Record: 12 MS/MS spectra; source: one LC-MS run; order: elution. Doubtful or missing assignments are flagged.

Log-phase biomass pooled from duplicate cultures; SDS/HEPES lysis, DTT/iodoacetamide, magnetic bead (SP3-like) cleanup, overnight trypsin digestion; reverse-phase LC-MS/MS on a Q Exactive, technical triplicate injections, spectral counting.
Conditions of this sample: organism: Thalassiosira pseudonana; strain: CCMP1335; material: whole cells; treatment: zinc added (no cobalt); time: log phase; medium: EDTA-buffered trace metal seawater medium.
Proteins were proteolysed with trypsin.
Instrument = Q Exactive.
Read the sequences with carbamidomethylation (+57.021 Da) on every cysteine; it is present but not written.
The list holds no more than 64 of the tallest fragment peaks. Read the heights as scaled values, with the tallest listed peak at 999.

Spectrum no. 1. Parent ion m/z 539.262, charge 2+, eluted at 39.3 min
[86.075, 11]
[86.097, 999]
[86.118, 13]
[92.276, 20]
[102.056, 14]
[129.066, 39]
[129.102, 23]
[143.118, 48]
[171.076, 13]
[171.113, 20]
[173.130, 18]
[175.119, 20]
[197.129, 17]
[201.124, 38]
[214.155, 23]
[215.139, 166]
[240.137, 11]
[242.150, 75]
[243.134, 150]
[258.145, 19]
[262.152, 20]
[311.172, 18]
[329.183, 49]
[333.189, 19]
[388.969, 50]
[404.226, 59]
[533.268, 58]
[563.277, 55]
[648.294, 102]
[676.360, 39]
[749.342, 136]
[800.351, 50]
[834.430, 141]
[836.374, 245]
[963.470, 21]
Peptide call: AGLSTDEAASR 0.99
Modifications: none | Calculated mass: 1076.5098 Da | Source protein: P-type sodium-transporting ATPase4 (THAPSDRAFT_34487, B8C1L0)
Peak assignments: Imm-L/I 86.10, Imm-E 102.06, b2+ 129.07, int(GL-CO) 143.12, int(GL) 171.11, int(LS-CO) 173.13, y1+ 175.12, int(LS) 201.12, a3+ 214.16, int(GLS-H2O) 240.14, b3+ 242.15, int(GLS) 258.15, y2+ 262.15, b4-H2O+ 311.17, b4+ 329.18, y3+ 333.19, y4+ 404.23, y5+ 533.27, y6+ 648.29, y7+ 749.34, y8+ 836.37

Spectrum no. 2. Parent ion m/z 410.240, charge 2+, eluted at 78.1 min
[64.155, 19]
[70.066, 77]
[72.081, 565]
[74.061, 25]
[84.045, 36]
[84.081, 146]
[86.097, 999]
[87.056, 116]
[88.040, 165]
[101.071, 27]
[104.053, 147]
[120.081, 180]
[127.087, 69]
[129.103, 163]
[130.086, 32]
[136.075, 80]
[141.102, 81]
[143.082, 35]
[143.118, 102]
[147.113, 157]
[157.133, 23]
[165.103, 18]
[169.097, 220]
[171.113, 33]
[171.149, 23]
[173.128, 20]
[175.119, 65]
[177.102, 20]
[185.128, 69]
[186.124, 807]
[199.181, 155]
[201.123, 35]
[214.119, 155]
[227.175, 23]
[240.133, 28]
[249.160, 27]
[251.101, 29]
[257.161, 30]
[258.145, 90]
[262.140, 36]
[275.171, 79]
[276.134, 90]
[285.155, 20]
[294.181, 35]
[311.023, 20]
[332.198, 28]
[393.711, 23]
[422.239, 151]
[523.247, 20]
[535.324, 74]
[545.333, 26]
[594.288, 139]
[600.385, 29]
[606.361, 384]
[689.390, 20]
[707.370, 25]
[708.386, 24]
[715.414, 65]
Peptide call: NVALFQK 0.99
Modifications: none | Calculated mass: 818.4650 Da | Source protein: GS catalytic domain-containing protein (GLNN, B8CGK1)
Peak assignments: Imm-V 72.08, Imm-Q-NH3 84.05, Imm-K-NH3 84.08, Imm-L/I 86.10, a1+ 87.06, Imm-Q 101.07, Imm-F 120.08, y1-H2O+ 129.10, y1-NH3+ 130.09, int(VA-CO) 143.12, y1+ 147.11, int(AL-CO) 157.13, int(VA) 171.11, int(AL) 185.13, a2+ 186.12, b2+ 214.12, a3+ 257.16, y2-NH3+ 258.15, y2+ 275.17, int(FQ) 276.13, b3+ 285.16, int(ALF) 332.20, y3+ 422.24, y4+ 535.32, y5+ 606.36

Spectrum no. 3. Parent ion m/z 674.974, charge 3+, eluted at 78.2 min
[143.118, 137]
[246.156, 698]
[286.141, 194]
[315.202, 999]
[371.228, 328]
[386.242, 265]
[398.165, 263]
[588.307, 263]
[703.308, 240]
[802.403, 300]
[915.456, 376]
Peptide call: CKEGDINQYAEEEAAPAK 0.60
Peak assignments: int(GDI) 286.14, y3+ 315.20, y4+ 386.24, b6+ 703.31, y9+ 915.46

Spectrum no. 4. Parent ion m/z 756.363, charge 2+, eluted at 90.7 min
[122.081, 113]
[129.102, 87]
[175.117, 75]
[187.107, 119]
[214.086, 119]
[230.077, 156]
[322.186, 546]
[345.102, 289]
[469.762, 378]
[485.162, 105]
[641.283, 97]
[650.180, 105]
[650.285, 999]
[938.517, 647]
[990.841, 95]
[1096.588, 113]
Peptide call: DNDASAPPHLTAFR 0.90
Modifications: none | Calculated mass: 1510.7165 Da | Source protein: RL3, ribosomal protein 3, 60S large ribosomal subunit (RL3, B5YMS4)
Peak assignments: y1+ 175.12, b2+ 230.08, y2+ 322.19, b3+ 345.10, y8++ 469.76, b5-H2O+ 485.16, y8+ 938.52, y10+ 1096.59

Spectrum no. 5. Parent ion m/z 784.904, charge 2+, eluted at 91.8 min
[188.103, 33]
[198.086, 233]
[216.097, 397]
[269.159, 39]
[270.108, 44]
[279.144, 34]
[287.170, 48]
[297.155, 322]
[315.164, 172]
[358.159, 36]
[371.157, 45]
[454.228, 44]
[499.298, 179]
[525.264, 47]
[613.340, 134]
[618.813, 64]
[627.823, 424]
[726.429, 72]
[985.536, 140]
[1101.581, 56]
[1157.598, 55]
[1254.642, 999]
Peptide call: NTVPGDTSALNPGGIR 0.90
Modifications: none | Calculated mass: 1567.7954 Da | Source protein: Serine hydroxymethyltransferase (THAPS_269942, B5YLQ7)
Peak assignments: a2+ 188.10, b2-H2O+ 198.09, b2+ 216.10, int(PGD) 270.11, a3+ 287.17, b3-H2O+ 297.16, b3+ 315.16, int(PGDT) 371.16, y5+ 499.30, y6+ 613.34, y13-H2O++ 618.81, y13++ 627.82, y7+ 726.43, y10+ 985.54, y12+ 1157.60, y13+ 1254.64

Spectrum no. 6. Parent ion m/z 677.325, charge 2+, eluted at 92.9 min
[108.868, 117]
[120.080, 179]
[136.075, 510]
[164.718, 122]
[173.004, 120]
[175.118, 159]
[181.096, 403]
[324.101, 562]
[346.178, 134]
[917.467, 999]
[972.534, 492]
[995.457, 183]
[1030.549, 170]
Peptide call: YCLPTGDTGTIR 0.90
Modifications: only the fixed ones | Calculated mass: 1352.6395 Da | Source protein: Coatomer subunit alpha (COP1, B8C5Y5)
Peak assignments: Imm-Y 136.08, y1+ 175.12, b2+ 324.10, y9+ 917.47, y10+ 1030.55

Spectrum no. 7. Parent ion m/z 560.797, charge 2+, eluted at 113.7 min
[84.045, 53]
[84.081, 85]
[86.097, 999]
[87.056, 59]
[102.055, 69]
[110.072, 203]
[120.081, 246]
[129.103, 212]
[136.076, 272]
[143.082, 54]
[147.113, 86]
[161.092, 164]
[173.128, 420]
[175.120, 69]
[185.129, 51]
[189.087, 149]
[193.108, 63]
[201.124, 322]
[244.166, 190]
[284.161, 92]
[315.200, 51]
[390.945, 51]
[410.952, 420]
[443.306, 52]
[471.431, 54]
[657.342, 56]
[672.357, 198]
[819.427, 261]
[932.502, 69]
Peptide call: TSLFEVEAPK 0.99
Modifications: none | Calculated mass: 1119.5812 Da | Source protein: NADH dehydrogenase (THAPSDRAFT_26002, B8C704)
Peak assignments: Imm-E-H2O 84.05, Imm-K-NH3 84.08, Imm-L/I 86.10, Imm-E 102.06, Imm-F 120.08, y1-H2O+ 129.10, y1+ 147.11, a2+ 161.09, int(SL-CO) 173.13, b2+ 189.09, int(SL) 201.12, y2+ 244.17, b3-H2O+ 284.16, y3+ 315.20, y6+ 672.36, y7+ 819.43, y8+ 932.50

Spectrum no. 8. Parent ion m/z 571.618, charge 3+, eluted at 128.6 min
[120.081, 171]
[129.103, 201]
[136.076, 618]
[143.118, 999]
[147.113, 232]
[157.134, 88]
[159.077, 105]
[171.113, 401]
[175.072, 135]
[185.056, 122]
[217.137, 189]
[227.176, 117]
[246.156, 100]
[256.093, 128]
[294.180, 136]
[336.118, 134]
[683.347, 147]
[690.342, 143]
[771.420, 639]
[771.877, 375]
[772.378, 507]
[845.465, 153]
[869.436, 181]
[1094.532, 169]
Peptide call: AVYDGLEGEDKEIFK 0.90
Modifications: none | Calculated mass: 1711.8305 Da | Source protein: Ketol-acid reductoisomerase, chloroplastic (THAPSDRAFT_23228, B8C486)
Peak assignments: Imm-F 120.08, y1-H2O+ 129.10, Imm-Y 136.08, a2+ 143.12, y1+ 147.11, b2+ 171.11, y2+ 294.18, int(YDG) 336.12, y12++ 690.34, y13++ 771.88, y13++ M+1 772.38, y9+ 1094.53

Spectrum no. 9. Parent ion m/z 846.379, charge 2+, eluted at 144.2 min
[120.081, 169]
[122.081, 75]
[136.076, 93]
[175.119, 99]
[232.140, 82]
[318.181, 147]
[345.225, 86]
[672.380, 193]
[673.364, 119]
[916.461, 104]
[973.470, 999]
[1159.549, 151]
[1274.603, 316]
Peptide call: VGGGM(ox)DWPDDGLMIGR 0.90
Modifications: oxidation on M5 | Calculated mass: 1690.7443 Da | Source protein: Uncharacterized protein (THAPSDRAFT_23918, B8C7S9)
Peak assignments: y1+ 175.12, y2+ 232.14, y3+ 345.23, y9+ 973.47, y10+ 1159.55, y11+ 1274.60

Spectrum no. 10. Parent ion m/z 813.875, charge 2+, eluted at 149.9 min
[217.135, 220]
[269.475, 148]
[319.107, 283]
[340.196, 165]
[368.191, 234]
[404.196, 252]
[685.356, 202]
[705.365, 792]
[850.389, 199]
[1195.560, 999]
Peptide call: GGGM(ox)LPFMDPNVYGR 0.60
Peak assignments: b4+ 319.11, b5-CH4SO+ 368.19, y6+ 705.37, y10+ 1195.56

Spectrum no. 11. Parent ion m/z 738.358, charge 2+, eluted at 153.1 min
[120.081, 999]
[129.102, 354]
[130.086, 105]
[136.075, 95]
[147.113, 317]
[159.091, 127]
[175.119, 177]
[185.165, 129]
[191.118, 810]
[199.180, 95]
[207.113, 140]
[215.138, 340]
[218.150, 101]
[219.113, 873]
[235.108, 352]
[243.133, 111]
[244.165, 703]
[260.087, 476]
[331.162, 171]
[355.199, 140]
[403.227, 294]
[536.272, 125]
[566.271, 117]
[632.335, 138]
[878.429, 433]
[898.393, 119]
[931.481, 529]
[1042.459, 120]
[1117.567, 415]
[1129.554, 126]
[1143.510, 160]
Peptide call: SGDVWGELGSEALR 0.90; alternatively AFLTNNMFYEPK selected as M+1 0.05
Another sequence also explains some of the peaks.
Modifications: none | Calculated mass: 1474.7052 Da | Source protein: Coatomer subunit alpha (COP1, B8C5Y5)
Peak assignments for the first candidate: Imm-W 159.09, y1+ 175.12, b3+ 260.09, y6+ 632.34, y9+ 931.48, y10+ 1117.57

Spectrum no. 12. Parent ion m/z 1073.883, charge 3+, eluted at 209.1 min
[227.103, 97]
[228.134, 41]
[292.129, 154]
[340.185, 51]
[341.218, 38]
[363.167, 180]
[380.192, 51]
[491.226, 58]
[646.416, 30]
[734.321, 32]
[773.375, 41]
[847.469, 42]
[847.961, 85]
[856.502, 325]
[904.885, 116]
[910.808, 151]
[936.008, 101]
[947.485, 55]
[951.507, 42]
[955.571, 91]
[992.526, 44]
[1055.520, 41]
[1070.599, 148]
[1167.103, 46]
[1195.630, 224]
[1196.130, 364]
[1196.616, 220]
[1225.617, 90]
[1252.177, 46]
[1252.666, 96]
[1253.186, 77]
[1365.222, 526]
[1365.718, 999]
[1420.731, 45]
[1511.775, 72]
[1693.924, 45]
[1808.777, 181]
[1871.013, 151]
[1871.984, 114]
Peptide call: AQYQPEIGGEYLPLTWSNSLRDEALGLAK 0.60
Peak assignments: int(IGG) 228.13, int(PEI) 340.19, b3+ 363.17, b4+ 491.23, y17++ 936.01, y21++ 1167.10, y22++ 1195.63, y22++ M+1 1196.13, y23++ 1252.18, y25++ 1365.22, y25++ M+1 1365.72, y26-NH3++ 1420.73, y17+ 1871.01